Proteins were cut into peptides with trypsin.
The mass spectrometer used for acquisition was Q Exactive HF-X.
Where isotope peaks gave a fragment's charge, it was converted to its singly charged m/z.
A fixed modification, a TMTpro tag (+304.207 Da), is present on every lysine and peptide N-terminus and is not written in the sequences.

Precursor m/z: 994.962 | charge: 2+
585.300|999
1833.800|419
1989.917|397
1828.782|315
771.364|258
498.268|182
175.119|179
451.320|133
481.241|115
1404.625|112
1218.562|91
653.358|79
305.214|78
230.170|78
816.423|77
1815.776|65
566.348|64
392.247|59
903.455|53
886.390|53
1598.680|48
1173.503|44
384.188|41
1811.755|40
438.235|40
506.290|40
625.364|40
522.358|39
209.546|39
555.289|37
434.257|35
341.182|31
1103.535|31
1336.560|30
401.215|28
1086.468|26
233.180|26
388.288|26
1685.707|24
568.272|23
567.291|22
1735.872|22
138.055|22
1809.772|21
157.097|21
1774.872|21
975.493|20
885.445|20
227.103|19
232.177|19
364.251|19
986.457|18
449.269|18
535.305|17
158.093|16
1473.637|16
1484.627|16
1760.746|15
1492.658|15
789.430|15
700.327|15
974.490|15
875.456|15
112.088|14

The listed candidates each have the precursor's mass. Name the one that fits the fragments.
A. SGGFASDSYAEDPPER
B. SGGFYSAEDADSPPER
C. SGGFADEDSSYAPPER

B, that is, SGGFYSAEDADSPPER.

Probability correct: 99%
Fragment assignments: imm. R-NH3 112.088 | y1-NH3 158.093 | y1 175.119 | internal PE 227.103 | tag ion 305.214 | a1 364.251 | y3-NH3 384.188 | b1 392.247 | y3 401.215 | b2 449.269 | y4-NH3 481.241 | y4 498.268 | b3 506.290 | y5-H2O 567.291 | y5-NH3 568.272 | y5 585.300 | a4 625.364 | b4 653.358 | y6 700.327 | y7 771.364 | b5 816.423 | a6 875.456 | b6-H2O 885.445 | y8 886.390 | b6 903.455 | b7 974.490 | precursor-NH3 2+ 986.457 | y10 1086.468 | b8 1103.535 | y11 1173.503 | b9 1218.562 | y12 1336.560 | b11 1404.625 | b12-H2O 1473.637